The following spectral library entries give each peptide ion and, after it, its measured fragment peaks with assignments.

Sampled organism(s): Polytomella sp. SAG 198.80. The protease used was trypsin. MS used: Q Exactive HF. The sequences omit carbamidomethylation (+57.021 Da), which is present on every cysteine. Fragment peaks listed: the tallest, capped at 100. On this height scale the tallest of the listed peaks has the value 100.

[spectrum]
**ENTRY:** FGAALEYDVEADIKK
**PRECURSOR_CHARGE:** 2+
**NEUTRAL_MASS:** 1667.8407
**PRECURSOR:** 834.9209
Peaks
    Mz 110.071 Int 1
    Mz 120.080 Int 3 immonium F
    Mz 129.102 Int 5 y1-H2O
    Mz 130.086 Int 1 y1-NH3
    Mz 136.075 Int 2 immonium Y
    Mz 147.112 Int 3 y1
    Mz 157.133 Int 1
    Mz 159.082 Int 2
    Mz 171.112 Int 1
    Mz 175.118 Int 3
    Mz 186.086 Int 1
    Mz 197.127 Int 1
    Mz 199.180 Int 1
    Mz 200.102 Int 2 int GAA
    Mz 201.122 Int 1
    Mz 205.096 Int 6 b2
    Mz 210.024 Int 2
    Mz 211.143 Int 1
    Mz 212.101 Int 1
    Mz 215.138 Int 2 int LE-CO
    Mz 218.149 Int 2
    Mz 227.174 Int 2
    Mz 228.131 Int 1
    Mz 235.142 Int 1
    Mz 240.133 Int 2
    Mz 242.183 Int 1 int IK
    Mz 243.133 Int 3 int LE
    Mz 257.124 Int 1
    Mz 275.207 Int 3 y2
    Mz 276.132 Int 15 b3
    Mz 284.158 Int 3
    Mz 285.191 Int 2
    Mz 291.165 Int 4
    Mz 302.169 Int 3
    Mz 303.923 Int 1
    Mz 313.185 Int 2 int GAAL
    Mz 319.174 Int 4 a4
    Mz 347.170 Int 6 b4
    Mz 353.211 Int 2
    Mz 355.160 Int 4
    Mz 379.152 Int 2
    Mz 381.204 Int 1
    Mz 388.287 Int 5 y3
    Mz 390.131 Int 2
    Mz 402.193 Int 3
    Mz 415.216 Int 7
    Mz 420.206 Int 7
    Mz 426.197 Int 3
    Mz 432.190 Int 2
    Mz 432.257 Int 4 a5
    Mz 445.866 Int 2
    Mz 460.259 Int 2 b5
    Mz 465.219 Int 2
    Mz 476.216 Int 3
    Mz 484.270 Int 2
    Mz 499.323 Int 2
    Mz 500.259 Int 2
    Mz 503.315 Int 4 y4
    Mz 507.205 Int 2 int EYDV
    Mz 510.246 Int 2
    Mz 514.235 Int 3
    Mz 530.214 Int 3
    Mz 533.301 Int 3
    Mz 535.266 Int 10
    Mz 560.231 Int 3
    Mz 574.350 Int 9 y5
    Mz 581.803 Int 25
    Mz 595.802 Int 8
    Mz 598.392 Int 5
    Mz 607.286 Int 3
    Mz 616.312 Int 4
    Mz 620.297 Int 3
    Mz 636.332 Int 3
    Mz 639.316 Int 6
    Mz 665.830 Int 4
    Mz 693.258 Int 7
    Mz 703.385 Int 13 y6
    Mz 766.711 Int 5
    Mz 786.424 Int 6
    Mz 802.456 Int 12 y7
    Mz 816.416 Int 5
    Mz 822.292 Int 5
    Mz 868.385 Int 13
    Mz 905.409 Int 8
    Mz 917.485 Int 23 y8
    Mz 923.457 Int 6
    Mz 981.452 Int 8
    Mz 1008.470 Int 12
    Mz 1080.548 Int 73 y9
    Mz 1099.489 Int 9
    Mz 1183.575 Int 12
    Mz 1191.590 Int 15 y10-H2O
    Mz 1209.586 Int 100 y10
    Mz 1311.645 Int 15
    Mz 1322.681 Int 27 y11
Chance of being right: 99%

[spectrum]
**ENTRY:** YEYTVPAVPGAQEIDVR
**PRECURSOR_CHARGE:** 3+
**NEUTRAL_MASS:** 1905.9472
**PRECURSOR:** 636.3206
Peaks
    Mz 136.075 Int 2 immonium Y
    Mz 155.081 Int 2 int PG
    Mz 169.096 Int 3 int PA
    Mz 175.118 Int 1 y1
    Mz 187.107 Int 2
    Mz 199.180 Int 2
    Mz 226.118 Int 1 int PGA
    Mz 265.117 Int 3 a2
    Mz 268.164 Int 16 int VPA
    Mz 274.186 Int 17 y2
    Mz 286.175 Int 6
    Mz 293.111 Int 5 b2
    Mz 327.164 Int 1
    Mz 346.174 Int 2
    Mz 354.174 Int 2 int PGAQ
    Mz 357.249 Int 2
    Mz 376.148 Int 2
    Mz 389.213 Int 2 y3
    Mz 395.193 Int 2
    Mz 403.233 Int 1
    Mz 443.272 Int 6
    Mz 456.174 Int 2 b3
    Mz 461.202 Int 1
    Mz 475.214 Int 2
    Mz 483.218 Int 3 int PGAQE
    Mz 492.756 Int 15 y9²⁺
    Mz 499.282 Int 2
    Mz 502.294 Int 3 y4
    Mz 509.267 Int 3
    Mz 527.276 Int 4
    Mz 539.210 Int 10 b4-H2O
    Mz 557.213 Int 1 b4
    Mz 559.378 Int 2
    Mz 560.269 Int 2
    Mz 580.297 Int 2
    Mz 598.350 Int 3
    Mz 608.340 Int 2
    Mz 611.266 Int 2
    Mz 626.348 Int 10
    Mz 631.332 Int 10 y5
    Mz 638.278 Int 5 b5-H2O
    Mz 641.397 Int 2
    Mz 656.286 Int 3 b5
    Mz 701.446 Int 5
    Mz 707.294 Int 2
    Mz 711.323 Int 14
    Mz 729.379 Int 2
    Mz 742.372 Int 4 y6-NH3
    Mz 754.477 Int 2
    Mz 759.392 Int 11 y6
    Mz 788.482 Int 6
    Mz 791.397 Int 4
    Mz 806.364 Int 6 b7-H2O
    Mz 821.402 Int 3
    Mz 830.434 Int 14 y7
    Mz 885.533 Int 88
    Mz 887.440 Int 36
    Mz 918.415 Int 4
    Mz 951.499 Int 4
    Mz 979.499 Int 3
    Mz 984.503 Int 100 y9
    Mz 1046.504 Int 47
Chance of being right: 99%

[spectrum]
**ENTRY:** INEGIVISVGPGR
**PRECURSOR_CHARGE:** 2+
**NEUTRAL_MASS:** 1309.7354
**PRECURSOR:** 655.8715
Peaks
    Mz 110.071 Int 1
    Mz 120.080 Int 2
    Mz 129.102 Int 3
    Mz 136.075 Int 2
    Mz 147.112 Int 1
    Mz 159.088 Int 1
    Mz 175.118 Int 2 y1
    Mz 183.112 Int 1 int IS-H2O
    Mz 200.138 Int 1 a2
    Mz 201.123 Int 1 int IS
    Mz 211.106 Int 1 b2-NH3
    Mz 214.117 Int 1
    Mz 218.149 Int 1
    Mz 226.081 Int 1 int NE-H2O
    Mz 228.096 Int 1
    Mz 228.133 Int 4 b2
    Mz 233.127 Int 2
    Mz 244.091 Int 5 int NE
    Mz 261.122 Int 1
    Mz 283.102 Int 1 int NEG-H2O
    Mz 301.113 Int 5 int NEG
    Mz 312.164 Int 2 y3-NH3
    Mz 326.176 Int 1
    Mz 329.185 Int 2
    Mz 340.149 Int 1 b3-NH3
    Mz 351.167 Int 1
    Mz 357.175 Int 2 b3
    Mz 369.181 Int 4 y4-NH3
    Mz 386.210 Int 9 y4
    Mz 397.168 Int 7 b4-NH3
    Mz 414.195 Int 8 b4
    Mz 468.243 Int 3
    Mz 482.257 Int 2
    Mz 485.281 Int 6 y5
    Mz 496.239 Int 2
    Mz 499.286 Int 2 a5
    Mz 507.290 Int 1
    Mz 510.251 Int 1 b5-NH3
    Mz 513.263 Int 2
    Mz 527.284 Int 1 b5
    Mz 555.291 Int 1 y6-NH3
    Mz 572.313 Int 27 y6
    Mz 576.309 Int 1
    Mz 581.326 Int 1
    Mz 591.262 Int 2
    Mz 608.876 Int 1
    Mz 609.306 Int 1
    Mz 626.346 Int 2 b6
    Mz 637.277 Int 2
    Mz 667.378 Int 3 y7-H2O
    Mz 681.332 Int 3
    Mz 685.396 Int 46 y7
    Mz 691.318 Int 6
    Mz 700.920 Int 1
    Mz 705.803 Int 1
    Mz 710.333 Int 1
    Mz 725.335 Int 3
    Mz 750.355 Int 2
    Mz 752.367 Int 2
    Mz 784.463 Int 100 y8
    Mz 792.961 Int 1
    Mz 796.374 Int 5
    Mz 799.400 Int 2
    Mz 803.361 Int 10
    Mz 811.374 Int 5
    Mz 819.410 Int 4
    Mz 833.404 Int 2
    Mz 843.395 Int 2
    Mz 866.414 Int 8
    Mz 897.550 Int 14 y9
    Mz 909.461 Int 4
    Mz 918.463 Int 5
    Mz 954.566 Int 63 y10
    Mz 979.487 Int 6
    Mz 1083.612 Int 48 y11
    Mz 1197.646 Int 18 y12
    Mz 1208.620 Int 12
Chance of being right: 99%

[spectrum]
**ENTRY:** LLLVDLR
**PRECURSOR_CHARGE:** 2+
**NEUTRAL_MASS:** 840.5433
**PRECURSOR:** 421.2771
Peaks
    Mz 110.071 Int 1
    Mz 120.080 Int 25
    Mz 129.102 Int 6
    Mz 130.086 Int 3
    Mz 136.075 Int 5
    Mz 141.102 Int 2
    Mz 143.117 Int 2
    Mz 147.112 Int 5
    Mz 159.091 Int 5
    Mz 169.097 Int 1
    Mz 175.118 Int 9 y1
    Mz 177.101 Int 3
    Mz 183.148 Int 2
    Mz 185.128 Int 2
    Mz 185.164 Int 7 int LV-CO
    Mz 199.179 Int 21 a2
    Mz 201.123 Int 2 int DL-CO
    Mz 205.096 Int 4
    Mz 209.970 Int 1
    Mz 210.024 Int 10
    Mz 210.669 Int 3
    Mz 211.143 Int 2
    Mz 213.158 Int 1 int LV
    Mz 214.117 Int 2
    Mz 218.149 Int 1
    Mz 226.117 Int 2
    Mz 227.174 Int 9 b2
    Mz 229.116 Int 2 int DL
    Mz 234.144 Int 1
    Mz 262.138 Int 2
    Mz 271.175 Int 2 y2-NH3
    Mz 276.166 Int 5
    Mz 282.178 Int 2
    Mz 288.201 Int 50 y2
    Mz 298.152 Int 2
    Mz 300.154 Int 3
    Mz 305.180 Int 2
    Mz 316.165 Int 2
    Mz 328.185 Int 4 int LVD
    Mz 331.231 Int 4
    Mz 333.191 Int 20
    Mz 347.218 Int 2
    Mz 364.218 Int 11
    Mz 376.150 Int 2
    Mz 386.201 Int 3 y3-NH3
    Mz 397.206 Int 7
    Mz 399.685 Int 3
    Mz 403.228 Int 7 y3
    Mz 404.939 Int 6
    Mz 406.922 Int 19
    Mz 408.898 Int 2
    Mz 422.953 Int 6
    Mz 423.234 Int 4
    Mz 432.243 Int 3
    Mz 446.259 Int 5
    Mz 459.710 Int 3
    Mz 480.255 Int 4
    Mz 500.211 Int 4
    Mz 502.297 Int 17 y4
    Mz 510.288 Int 4
    Mz 531.720 Int 4
    Mz 537.280 Int 13
    Mz 540.721 Int 4
    Mz 547.272 Int 4
    Mz 559.343 Int 10
    Mz 583.241 Int 5
    Mz 615.378 Int 100 y5
    Mz 630.379 Int 33
    Mz 693.366 Int 28
    Mz 728.462 Int 31 y6
    Mz 746.055 Int 7
    Mz 752.807 Int 6
Chance of being right: 99%